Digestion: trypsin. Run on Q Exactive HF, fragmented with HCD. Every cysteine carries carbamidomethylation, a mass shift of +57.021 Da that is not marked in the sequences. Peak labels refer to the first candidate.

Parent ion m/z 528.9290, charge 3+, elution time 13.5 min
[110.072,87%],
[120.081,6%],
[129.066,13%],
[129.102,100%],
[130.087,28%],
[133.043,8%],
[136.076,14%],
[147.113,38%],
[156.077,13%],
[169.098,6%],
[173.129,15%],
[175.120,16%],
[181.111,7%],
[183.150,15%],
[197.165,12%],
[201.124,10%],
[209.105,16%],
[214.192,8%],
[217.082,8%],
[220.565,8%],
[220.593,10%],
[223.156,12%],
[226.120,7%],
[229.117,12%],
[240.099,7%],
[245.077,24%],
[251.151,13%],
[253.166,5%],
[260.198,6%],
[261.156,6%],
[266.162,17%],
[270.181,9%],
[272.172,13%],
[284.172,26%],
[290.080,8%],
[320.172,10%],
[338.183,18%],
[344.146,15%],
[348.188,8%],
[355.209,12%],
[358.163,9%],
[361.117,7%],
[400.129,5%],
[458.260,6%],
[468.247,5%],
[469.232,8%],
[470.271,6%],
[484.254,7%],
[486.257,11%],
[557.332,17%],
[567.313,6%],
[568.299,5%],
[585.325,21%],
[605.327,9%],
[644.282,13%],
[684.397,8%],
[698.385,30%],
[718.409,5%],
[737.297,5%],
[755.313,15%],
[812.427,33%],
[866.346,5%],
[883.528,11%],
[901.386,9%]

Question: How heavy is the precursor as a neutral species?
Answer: Mass (neutral) 1583.765 Da, computed as (m/z − 1.00728) × 3.

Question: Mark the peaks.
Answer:
110.072 immonium H
129.102 y1-H2O
130.087 y1-NH3
133.043 immonium C(cam)
147.113 y1
214.192 a2
266.162 y2-H2O
284.172 y2
338.183 y3-NH3
344.146 int(DEV)
355.209 y3
358.163 int(IDE)
361.117 int(CEA)
458.260 a4
468.247 b4-H2O
469.232 b4-NH3
484.254 y4
486.257 b4
557.332 a5
567.313 b5-H2O
568.299 b5-NH3
585.325 b5
644.282 y5
684.397 b6
755.313 y6-NH3
901.386 y7

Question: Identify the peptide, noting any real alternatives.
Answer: KIDEVVEQCEAHK
How sure: 99%

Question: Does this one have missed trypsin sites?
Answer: Missed cleavage count: 1; located after K1.

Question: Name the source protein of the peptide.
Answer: Glutamine-dependent NAD(+) synthetase (QNS1, P38795), residues 692 to 704.